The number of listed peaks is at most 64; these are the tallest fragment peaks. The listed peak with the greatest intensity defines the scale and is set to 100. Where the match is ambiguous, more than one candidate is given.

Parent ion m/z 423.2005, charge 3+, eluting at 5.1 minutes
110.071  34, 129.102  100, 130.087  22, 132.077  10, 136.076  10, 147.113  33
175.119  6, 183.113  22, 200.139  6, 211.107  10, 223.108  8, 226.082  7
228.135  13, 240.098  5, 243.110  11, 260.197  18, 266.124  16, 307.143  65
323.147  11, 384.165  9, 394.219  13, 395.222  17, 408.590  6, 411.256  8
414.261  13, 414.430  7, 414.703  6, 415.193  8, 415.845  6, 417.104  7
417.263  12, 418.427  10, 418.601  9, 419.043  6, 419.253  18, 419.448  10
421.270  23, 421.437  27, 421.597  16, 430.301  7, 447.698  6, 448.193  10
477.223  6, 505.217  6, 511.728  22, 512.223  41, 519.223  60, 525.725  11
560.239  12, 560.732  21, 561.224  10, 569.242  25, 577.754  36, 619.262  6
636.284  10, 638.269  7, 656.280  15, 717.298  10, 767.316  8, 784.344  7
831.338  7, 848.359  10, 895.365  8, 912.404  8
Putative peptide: LNQQQHPDC(cam)K
Conf.: confident
Modified residues: carbamidomethylation on C9 | Calculated monoisotopic mass: 1266.5775 Da | Matched intensity: 57% | Bonds covered: 8 of 9 | Protein's organism: Homo sapiens | Observed mass: 1266.580 Da | Order taken from the database: P7-D8
What each peak is: 147.113 is y(1), 307.143 is y(2), 519.223 is y(4), 656.280 is y(5), 784.344 is y(6), 912.404 is y(7), 577.754 is y(9)^2, 228.135 is b(2), 129.102 is y(1)-H2O, 130.087 is y(1)-NH3, 638.269 is y(5)-H2O, 767.316 is y(6)-NH3, 384.165 is y(6)-NH3^2, 895.365 is y(7)-NH3, 447.698 is y(7)-H2O^2, 448.193 is y(7)-NH3^2, 511.728 is y(8)-H2O^2, 512.223 is y(8)-NH3^2, 569.242 is y(9)-NH3^2, 211.107 is b(2)-NH3, 200.139 is a(2), 243.110 is NQ internal, 266.124 is QH internal, 110.071 is immonium H

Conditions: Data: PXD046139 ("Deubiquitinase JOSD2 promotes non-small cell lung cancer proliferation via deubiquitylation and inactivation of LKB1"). The sample under study is from Homo sapiens. Recorded for this sample: material: cell lysate affinity pull-down. Protein cleavage by trypsin. Peptides were fragmented with HCD and the spectra were recorded on Q Exactive Plus.